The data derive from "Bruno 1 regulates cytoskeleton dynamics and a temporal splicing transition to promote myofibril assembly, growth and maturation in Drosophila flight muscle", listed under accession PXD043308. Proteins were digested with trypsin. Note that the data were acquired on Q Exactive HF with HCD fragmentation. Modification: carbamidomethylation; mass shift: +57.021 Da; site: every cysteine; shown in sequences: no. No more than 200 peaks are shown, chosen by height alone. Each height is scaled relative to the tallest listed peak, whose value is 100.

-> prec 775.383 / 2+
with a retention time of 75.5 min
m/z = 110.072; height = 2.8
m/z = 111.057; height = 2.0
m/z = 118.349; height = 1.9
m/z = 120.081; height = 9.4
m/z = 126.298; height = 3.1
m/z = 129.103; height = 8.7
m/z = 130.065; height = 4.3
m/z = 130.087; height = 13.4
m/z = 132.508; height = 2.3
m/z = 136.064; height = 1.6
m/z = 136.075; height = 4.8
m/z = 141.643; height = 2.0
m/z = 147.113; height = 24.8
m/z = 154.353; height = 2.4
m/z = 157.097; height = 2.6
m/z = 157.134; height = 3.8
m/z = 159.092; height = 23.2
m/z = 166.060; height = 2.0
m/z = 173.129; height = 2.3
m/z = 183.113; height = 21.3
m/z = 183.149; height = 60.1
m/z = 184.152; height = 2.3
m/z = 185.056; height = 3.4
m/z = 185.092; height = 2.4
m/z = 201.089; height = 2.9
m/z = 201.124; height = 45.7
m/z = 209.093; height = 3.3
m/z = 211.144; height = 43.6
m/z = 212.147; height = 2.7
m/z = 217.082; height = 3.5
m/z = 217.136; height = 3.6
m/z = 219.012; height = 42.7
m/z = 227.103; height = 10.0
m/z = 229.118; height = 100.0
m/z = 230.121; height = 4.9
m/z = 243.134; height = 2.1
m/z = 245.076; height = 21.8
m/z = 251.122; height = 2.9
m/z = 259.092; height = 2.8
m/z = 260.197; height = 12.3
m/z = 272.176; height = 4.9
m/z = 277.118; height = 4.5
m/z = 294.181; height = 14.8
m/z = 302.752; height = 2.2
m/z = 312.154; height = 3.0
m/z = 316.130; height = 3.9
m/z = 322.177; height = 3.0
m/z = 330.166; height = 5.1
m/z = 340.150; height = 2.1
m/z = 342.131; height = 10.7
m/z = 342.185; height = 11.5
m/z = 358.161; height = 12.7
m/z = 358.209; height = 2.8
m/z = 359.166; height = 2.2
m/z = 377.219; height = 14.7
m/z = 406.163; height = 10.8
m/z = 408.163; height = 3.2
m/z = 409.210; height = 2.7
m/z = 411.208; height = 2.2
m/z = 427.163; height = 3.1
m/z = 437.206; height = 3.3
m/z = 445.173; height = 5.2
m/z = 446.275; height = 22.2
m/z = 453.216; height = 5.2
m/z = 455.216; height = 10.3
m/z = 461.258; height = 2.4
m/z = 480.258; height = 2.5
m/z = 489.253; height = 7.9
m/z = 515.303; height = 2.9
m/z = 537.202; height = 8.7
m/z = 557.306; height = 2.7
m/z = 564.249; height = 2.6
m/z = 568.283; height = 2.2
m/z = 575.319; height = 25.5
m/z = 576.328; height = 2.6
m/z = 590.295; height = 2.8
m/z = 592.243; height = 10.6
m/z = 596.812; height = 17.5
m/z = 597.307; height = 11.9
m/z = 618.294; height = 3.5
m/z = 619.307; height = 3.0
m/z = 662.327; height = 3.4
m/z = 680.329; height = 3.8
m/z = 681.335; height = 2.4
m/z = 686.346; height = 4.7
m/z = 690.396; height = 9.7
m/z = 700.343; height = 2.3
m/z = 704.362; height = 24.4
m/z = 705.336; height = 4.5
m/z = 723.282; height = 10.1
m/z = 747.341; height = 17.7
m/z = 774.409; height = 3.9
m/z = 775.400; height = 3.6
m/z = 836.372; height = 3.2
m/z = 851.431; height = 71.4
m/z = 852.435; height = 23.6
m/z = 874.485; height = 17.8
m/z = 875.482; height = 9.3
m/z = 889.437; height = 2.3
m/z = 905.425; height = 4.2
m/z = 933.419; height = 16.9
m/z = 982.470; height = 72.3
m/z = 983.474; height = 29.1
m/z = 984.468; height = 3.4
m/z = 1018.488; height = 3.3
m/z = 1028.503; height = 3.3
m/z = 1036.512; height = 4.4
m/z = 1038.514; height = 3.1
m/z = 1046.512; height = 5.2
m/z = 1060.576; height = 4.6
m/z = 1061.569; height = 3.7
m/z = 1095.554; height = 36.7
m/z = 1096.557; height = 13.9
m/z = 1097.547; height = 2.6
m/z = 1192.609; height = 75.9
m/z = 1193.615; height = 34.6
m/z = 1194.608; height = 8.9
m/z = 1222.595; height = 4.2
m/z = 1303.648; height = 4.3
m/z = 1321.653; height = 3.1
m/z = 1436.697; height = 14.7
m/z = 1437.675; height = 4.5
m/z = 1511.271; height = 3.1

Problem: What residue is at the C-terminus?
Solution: That is lysine (K).

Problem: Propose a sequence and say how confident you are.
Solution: IDEPLMFEEWIK - 99%

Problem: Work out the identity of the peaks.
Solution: 229.118 b2 | 1192.609 y9 | 982.470 y7 | 851.431 y6 | 183.149 internal PL-CO | 201.124 a2 | 211.144 internal PL | 1095.554 y8 | 1193.615 y9 isotope | 983.474 y7 isotope | 575.319 y4 | 147.113 y1 | 704.362 y5 | 852.435 y6 isotope | 159.092 imm. W | 446.275 y3 | 245.076 internal DE | 747.341 internal PLMFEE | 596.812 y9^2+ | 1096.557 y8 isotope | 130.087 y1-NH3 | 358.161 b3 | 260.197 y2 | 342.185 internal PLM | 406.163 internal FEE | 342.131 internal DEP | 592.243 internal FEEW | 455.216 b4 | 227.103 internal EP | 120.081 imm. F | 1194.608 y9 2nd isotope | 537.202 internal MFEE | 129.103 y1-H2O | 489.253 internal PLMF | 445.173 internal EEW | 330.166 a3 | 230.121 b2 isotope | 686.346 y5-H2O | 277.118 internal FE | 1303.648 y10-H2O | 316.130 internal EW | 618.294 internal PLMFE | 217.082 internal DE-CO | 209.093 internal EP-H2O | 437.206 b4-H2O | 427.163 internal EEW-H2O | 1321.653 y10 | 259.092 internal EE | 557.306 y4-H2O | 212.147 internal PL isotope | 184.152 internal PL-CO isotope | 359.166 b3 isotope | 340.150 b3-H2O

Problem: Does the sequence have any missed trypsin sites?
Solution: Zero missed sites.

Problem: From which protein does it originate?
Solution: Larval serum protein 1 gamma chain (Lsp1gamma, P11997), residues 45 to 56; it is shared, with other genes numbering 1.